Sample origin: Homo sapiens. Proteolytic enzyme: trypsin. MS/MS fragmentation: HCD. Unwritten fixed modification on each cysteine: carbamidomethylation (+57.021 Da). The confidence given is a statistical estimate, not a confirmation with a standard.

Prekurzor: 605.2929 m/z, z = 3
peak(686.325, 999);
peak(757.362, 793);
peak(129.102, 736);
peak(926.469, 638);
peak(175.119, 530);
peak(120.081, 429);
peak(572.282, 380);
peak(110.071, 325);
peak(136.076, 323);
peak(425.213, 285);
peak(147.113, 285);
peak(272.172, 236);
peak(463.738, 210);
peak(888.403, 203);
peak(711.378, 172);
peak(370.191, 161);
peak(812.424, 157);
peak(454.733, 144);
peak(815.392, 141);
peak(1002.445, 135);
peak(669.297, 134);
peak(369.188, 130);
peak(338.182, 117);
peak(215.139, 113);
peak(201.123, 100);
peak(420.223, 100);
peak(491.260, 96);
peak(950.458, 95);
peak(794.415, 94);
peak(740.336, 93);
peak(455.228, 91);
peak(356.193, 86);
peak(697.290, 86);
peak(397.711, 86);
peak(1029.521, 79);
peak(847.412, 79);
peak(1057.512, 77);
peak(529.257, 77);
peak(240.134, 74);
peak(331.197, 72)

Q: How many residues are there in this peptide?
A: Residue count: 15.

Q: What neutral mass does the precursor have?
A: Applying (m/z − 1.00728) × 3 yields 1812.857 Da.

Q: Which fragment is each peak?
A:
mz,ion
175.119,y1+
338.182,y2+
425.213,y3+
572.282,y4+
686.325,y5+
757.362,y6+
888.403,y7+
1002.445,y8+
815.392,y13++
711.378,b6+
356.193,b6++
812.424,b7+
926.469,b8+
463.738,b8++
1057.512,b9+
529.257,b9++
669.297,y5-NH3+
740.336,y6-NH3+
794.415,b7-H2O+
397.711,b7-H2O++
454.733,b8-H2O++
455.228,b8-NH3++
1029.521,a9+
120.081,imm(F)
136.076,imm(Y)

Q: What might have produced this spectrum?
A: SPLRQETNMANFSYR (prob. 99%)

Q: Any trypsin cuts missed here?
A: Missed sites: 1, after R4.

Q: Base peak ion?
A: The peak at m/z 686.325 is assigned to y5+, which represents the last 5 residues (NFSYR), charge 1+.

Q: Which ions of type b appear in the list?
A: b6, b7, b8 and b9.